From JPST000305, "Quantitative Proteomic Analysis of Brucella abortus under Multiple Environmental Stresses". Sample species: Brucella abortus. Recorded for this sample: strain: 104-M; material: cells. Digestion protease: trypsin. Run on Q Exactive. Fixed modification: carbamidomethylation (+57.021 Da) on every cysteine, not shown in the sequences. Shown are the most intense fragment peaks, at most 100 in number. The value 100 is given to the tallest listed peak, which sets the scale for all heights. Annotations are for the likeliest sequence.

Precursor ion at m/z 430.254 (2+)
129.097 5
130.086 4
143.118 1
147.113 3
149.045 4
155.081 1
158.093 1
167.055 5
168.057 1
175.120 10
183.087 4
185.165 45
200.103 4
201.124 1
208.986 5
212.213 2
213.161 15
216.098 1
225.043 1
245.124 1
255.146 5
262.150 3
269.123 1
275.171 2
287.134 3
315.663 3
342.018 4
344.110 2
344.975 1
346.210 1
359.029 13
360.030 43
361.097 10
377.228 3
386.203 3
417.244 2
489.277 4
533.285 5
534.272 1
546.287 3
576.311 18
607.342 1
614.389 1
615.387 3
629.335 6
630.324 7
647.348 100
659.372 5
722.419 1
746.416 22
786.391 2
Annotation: 175.12 is y1+, 262.15 is y2+, 489.28 is y4+, 576.31 is y5+, 647.35 is y6+, 746.42 is y7+, 213.16 is b2+, 158.09 is y1-NH3+, 245.12 is y2-NH3+, 629.34 is y6-H2O+, 630.32 is y6-NH3+, 315.66 is y6-NH3++, 185.17 is a2+, 216.10 is int(SQ), 269.12 is int(ASQ-H2O), 287.13 is int(ASQ), 386.20 is int(VASQ)
Possible identities: {"IVASQVSR": 0.99}
PTMs: none | Formula: C36H66N12O12 | Bond coverage: 6 of 7 | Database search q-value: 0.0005 | Protein: Corrinoid adenosyltransferase (BruAb1_1951, Q57AS9) | Taxon: Brucella abortus | Precursor neutral mass: 858.493 Da